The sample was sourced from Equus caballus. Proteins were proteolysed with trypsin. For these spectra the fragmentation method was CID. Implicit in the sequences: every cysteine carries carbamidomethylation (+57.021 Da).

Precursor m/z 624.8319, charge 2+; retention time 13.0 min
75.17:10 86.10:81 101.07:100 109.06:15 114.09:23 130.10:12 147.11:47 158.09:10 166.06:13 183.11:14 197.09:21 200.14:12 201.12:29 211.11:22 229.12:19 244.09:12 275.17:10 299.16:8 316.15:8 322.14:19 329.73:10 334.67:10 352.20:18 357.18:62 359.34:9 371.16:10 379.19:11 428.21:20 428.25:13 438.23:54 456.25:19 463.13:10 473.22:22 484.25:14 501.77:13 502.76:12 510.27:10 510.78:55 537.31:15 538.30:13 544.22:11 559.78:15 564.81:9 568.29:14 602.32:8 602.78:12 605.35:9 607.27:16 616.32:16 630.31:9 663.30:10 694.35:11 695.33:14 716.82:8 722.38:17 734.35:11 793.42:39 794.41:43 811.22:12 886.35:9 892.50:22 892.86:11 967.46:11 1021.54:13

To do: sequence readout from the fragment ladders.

The precursor, m/z 624.8319 with charge state 2+, has neutral mass 1247.649 Da.

The y series goes from the C-terminus, and its starting value is water plus a proton (19.018):
y1 147.11: +128.09 = K
y2 275.17: +128.06 = Q
y3 438.23: +163.06 = Y
y4 537.31: +99.08 = V
y6 722.38: +185.07 = a gap (could be A + N, or G + Q, in either order)
y7 793.42: +71.04 = A
y8 892.50: +99.08 = V
Gap between the last y ion and the whole peptide (MH+): 356.16 = a gap, left open

Beginning at a proton (1.007), read the b ions from the N-terminus:
b2 229.12: +228.11 = a gap (could be D + L/I, or E + V, or M + P, in either order)
b3 357.18: +128.06 = Q
b4 456.25: +99.07 = V

That gives <228.11>QVA<185.07>VYQK; these steps do not settle the rest.

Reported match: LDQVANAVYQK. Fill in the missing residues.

228.11 = LD (calculated 228.111)
185.07 = NA (calculated 185.080)
Total: 1247.651 Da calculated, 1247.649 Da from the precursor.

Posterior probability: 0.99
Identified fragments: 101.07 Imm-Q, 86.10 Imm-L/I, 357.18 b3, 510.78 y9^2, 438.23 y3, 147.11 y1, 794.41 b8-NH3, 793.42 y7, 201.12 a2, 892.50 y8, 211.11 b2-H2O, 456.25 b4, 229.12 b2, 722.38 y6, 616.32 prec-NH3^2, 537.31 y4, 559.78 y10-NH3^2, 568.29 y10^2, 695.33 b7-NH3, 428.25 a4, 244.09 int. DQ, 694.35 b7-H2O, 275.17 y2, 510.27 b5-NH3